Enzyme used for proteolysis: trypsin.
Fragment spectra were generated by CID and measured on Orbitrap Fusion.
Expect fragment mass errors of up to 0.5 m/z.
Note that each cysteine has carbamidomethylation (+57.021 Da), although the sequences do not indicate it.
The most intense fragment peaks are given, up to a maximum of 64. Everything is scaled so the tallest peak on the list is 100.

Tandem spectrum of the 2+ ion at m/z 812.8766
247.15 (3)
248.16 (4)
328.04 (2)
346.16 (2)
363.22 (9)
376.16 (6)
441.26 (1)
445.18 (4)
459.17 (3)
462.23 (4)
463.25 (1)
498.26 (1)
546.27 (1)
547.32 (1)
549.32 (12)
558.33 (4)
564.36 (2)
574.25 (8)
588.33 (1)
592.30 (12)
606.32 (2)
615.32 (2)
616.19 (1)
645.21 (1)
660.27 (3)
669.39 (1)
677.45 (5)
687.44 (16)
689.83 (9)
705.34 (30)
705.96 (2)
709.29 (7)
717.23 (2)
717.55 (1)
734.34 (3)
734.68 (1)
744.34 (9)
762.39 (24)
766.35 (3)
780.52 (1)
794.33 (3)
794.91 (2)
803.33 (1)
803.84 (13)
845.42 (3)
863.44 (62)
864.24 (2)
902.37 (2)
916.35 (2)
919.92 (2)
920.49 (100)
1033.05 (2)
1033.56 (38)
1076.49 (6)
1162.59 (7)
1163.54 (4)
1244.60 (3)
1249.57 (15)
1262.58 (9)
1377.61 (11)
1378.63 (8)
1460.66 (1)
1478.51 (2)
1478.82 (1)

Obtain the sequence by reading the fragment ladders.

With m/z 812.8766 and charge 2+, the precursor has a neutral mass of 1623.739 Da.

The y series goes from the C-terminus, and its starting value is water plus a proton (19.018):
y2 248.16: +229.14 = perhaps D + N, or K/Q + T (order unknown)
y3 363.22: +115.06 = D
y4 462.23: +99.01 = V
y5 549.32: +87.09 = S
y6 709.29: +159.97 = C(+57.02)
y7 766.35: +57.06 = G
y8 863.44: +97.09 = P
y9 920.49: +57.05 = G
y10 1033.56: +113.07 = L/I
y11 1162.59: +129.03 = E
y12 1249.57: +86.98 = S
y13 1378.63: +129.06 = E
MH+ exceeds the last y ion by 246.12, corresponding to perhaps D + M, or F + V, or M(+15.99) + V (order unknown)

b ladder, read from the N-terminal end, beginning with a proton (1.007):
b2 247.15: +246.14 = perhaps D + M, or F + V, or M(+15.99) + V (order unknown)
b3 376.16: +129.01 = E
b5 592.30: +216.14 = perhaps D + T, or E + S (order unknown)
b6 705.34: +113.04 = L/I
b7 762.39: +57.05 = G
b9 916.35: +153.96 = perhaps G + P (order unknown)
b10 1076.49: +160.14 = C(+57.02)
b11 1163.54: +87.05 = S
b12 1262.58: +99.04 = V
b13 1377.61: +115.03 = D
b14 1478.51: +100.90 = T
Taking water and the last b ion from MH+ leaves 128.23 = K/Q

Partial sequence: [246.14]ESELGPGCSVDT(K/Q). L = Leu or Ile.

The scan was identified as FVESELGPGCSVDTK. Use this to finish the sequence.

The gap of 246.14 is FV, calculated 246.137.
Calculated mass 1623.745 Da; observed 1623.739 Da.

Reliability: near certain
Assignments:
m/z 247.15: b2
m/z 248.16: y2
m/z 363.22: y3
m/z 376.16: b3
m/z 445.18: b4-H2O
m/z 462.23: y4
m/z 549.32: y5
m/z 564.36: a5
m/z 574.25: b5-H2O
m/z 592.30: b5
m/z 677.45: a6
m/z 687.44: b6-H2O
m/z 689.83: y13++
m/z 705.34: b6
m/z 709.29: y6
m/z 734.34: a7
m/z 744.34: b7-H2O
m/z 762.39: b7
m/z 766.35: y7
m/z 803.84: prec-H2O++
m/z 845.42: y8-H2O
m/z 863.44: y8
m/z 864.24: y8 isotope
m/z 916.35: b9
m/z 920.49: y9
m/z 1033.56: y10
m/z 1076.49: b10
m/z 1162.59: y11
m/z 1163.54: b11
m/z 1244.60: b12-H2O
m/z 1249.57: y12
m/z 1262.58: b12
m/z 1377.61: b13
m/z 1378.63: y13
m/z 1478.51: b14